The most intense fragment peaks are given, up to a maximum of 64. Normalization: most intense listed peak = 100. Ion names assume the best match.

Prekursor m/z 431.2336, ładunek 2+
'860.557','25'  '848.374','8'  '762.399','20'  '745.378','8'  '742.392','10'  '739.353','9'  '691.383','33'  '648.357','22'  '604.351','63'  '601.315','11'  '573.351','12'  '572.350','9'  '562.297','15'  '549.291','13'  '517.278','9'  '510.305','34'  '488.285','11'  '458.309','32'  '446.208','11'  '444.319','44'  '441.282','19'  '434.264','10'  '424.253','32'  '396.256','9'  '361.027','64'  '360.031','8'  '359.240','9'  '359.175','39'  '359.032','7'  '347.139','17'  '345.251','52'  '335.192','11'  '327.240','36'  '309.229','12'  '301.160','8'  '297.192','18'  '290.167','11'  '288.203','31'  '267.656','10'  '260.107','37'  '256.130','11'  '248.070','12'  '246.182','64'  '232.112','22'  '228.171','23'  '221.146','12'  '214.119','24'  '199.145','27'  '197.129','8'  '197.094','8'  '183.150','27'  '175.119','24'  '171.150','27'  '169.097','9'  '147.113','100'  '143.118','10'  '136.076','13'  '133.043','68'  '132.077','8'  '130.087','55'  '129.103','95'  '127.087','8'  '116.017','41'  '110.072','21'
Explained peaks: 147.113 = y1 +K, 335.192 = y3 +ST, 434.264 = y4 +V, 549.291 = y5 +D, 648.357 = y6 +V, 762.399 = y7 +N, 214.119 = b2 +VN, 129.103 = y1-H2O, 130.087 = y1-NH3, 745.378 = y7-NH3, 197.094 = b2-NH3
Rank 1: VNVDVSTK 0.90
Modifications: none
Molecular formula: C36H64N10O14
Precursor error: -8.9 ppm
Bond coverage: 6 of 7
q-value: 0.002
From protein: Beta-mannosidase B (SMACR_01576, A0A8S8ZWR7)
Protein's organism: Sordaria macrospora
Stretches of unproven order: S6-T7

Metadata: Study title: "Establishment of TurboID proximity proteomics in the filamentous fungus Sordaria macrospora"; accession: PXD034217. The specimen is from Sordaria macrospora. The sample: material: mycelium; medium: Sordaria Westergaard's medium with 50 nM biotin and 40 mg/L arginine; time: 4 days growth; treatment: biotin boost 10 µM, 30 min; extract: biotin affinity purification (Strep-Tactin). Digestion was done with trypsin. Recorded on Q Exactive HF. Processing: isotope clusters collapsed and converted to charge 1; other peaks left as measured.